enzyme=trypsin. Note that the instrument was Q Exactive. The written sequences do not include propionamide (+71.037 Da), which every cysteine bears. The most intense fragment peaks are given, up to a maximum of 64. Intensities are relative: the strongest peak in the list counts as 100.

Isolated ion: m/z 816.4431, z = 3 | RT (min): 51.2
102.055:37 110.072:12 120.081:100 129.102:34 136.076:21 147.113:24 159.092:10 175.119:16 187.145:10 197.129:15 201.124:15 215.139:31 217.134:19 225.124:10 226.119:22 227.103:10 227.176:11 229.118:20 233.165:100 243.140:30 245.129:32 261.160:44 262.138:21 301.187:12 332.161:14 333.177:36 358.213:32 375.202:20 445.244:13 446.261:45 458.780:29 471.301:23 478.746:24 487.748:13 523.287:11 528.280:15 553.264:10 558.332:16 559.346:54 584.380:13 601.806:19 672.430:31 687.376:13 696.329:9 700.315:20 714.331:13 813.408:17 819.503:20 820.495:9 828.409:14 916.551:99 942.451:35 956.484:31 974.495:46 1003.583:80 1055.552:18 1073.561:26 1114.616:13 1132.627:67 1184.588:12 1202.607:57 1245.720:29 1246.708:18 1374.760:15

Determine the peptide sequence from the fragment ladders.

The neutral mass is 2446.307 Da for the 3+ precursor at m/z 816.4431.

Stepping through the y ions from the C-terminus, beginning from water plus a proton (19.018):
y1 147.113: +128.095 = K
y2 262.138: +115.025 = D
y3 333.177: +71.039 = A
y4 446.261: +113.084 = L/I
y5 559.346: +113.085 = L/I
y6 672.430: +113.084 = L/I
y7 819.503: +147.073 = F
y8 916.551: +97.048 = P
y9 1003.583: +87.032 = S
y10 1132.627: +129.044 = E
y11 1245.720: +113.093 = L/I
y12 1374.760: +129.040 = E
Gap from the last y ion to MH+: 1072.55 = a gap of unknown composition

b ions in order from the N-terminus, measured from a proton (1.007):
b2 261.160: +260.153 = tentatively F + L/I, order unknown
b3 375.202: +114.042 = N
b ion 974.495: +599.293 = a gap of unknown composition
b ion 1073.561: +99.066 = V
b ion 1202.607: +129.046 = E

So far the sequence reads [gap 260.153]N[gap 599.293]VELESPFLLLADK, with masses in place of the unread parts. L stands for leucine or isoleucine, which have the same mass.

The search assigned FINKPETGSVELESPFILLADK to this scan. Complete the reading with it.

- FI: calculated 260.152, observed 260.153
- KPETGS: calculated 599.291, observed 599.293
Calculated mass 2446.300 Da; observed 2446.307 Da.

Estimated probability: 99%
Peak labels:
147.113 → y1
262.138 → y2
333.177 → y3
446.261 → y4
559.346 → y5
672.430 → y6
819.503 → y7
916.551 → y8
458.780 → y8^2+
1003.583 → y9
1132.627 → y10
1245.720 → y11
1374.760 → y12
261.160 → b2
375.202 → b3
974.495 → b9
487.748 → b9^2+
1073.561 → b10
1202.607 → b11
601.806 → b11^2+
129.102 → y1-H2O
1114.616 → y10-H2O
813.408 → b7-NH3
956.484 → b9-H2O
478.746 → b9-H2O^2+
1055.552 → b10-H2O
528.280 → b10-H2O^2+
1184.588 → b11-H2O
233.165 → a2
201.124 → int VE-CO
217.134 → int PF-CO
227.103 → int PE
227.176 → int IL
229.118 → int VE
245.129 → int PF
332.161 → int SPF
358.213 → int PFI
445.244 → int SPFI
471.301 → int PFIL
584.380 → int PFILL
102.055 → immonium E
120.081 → immonium F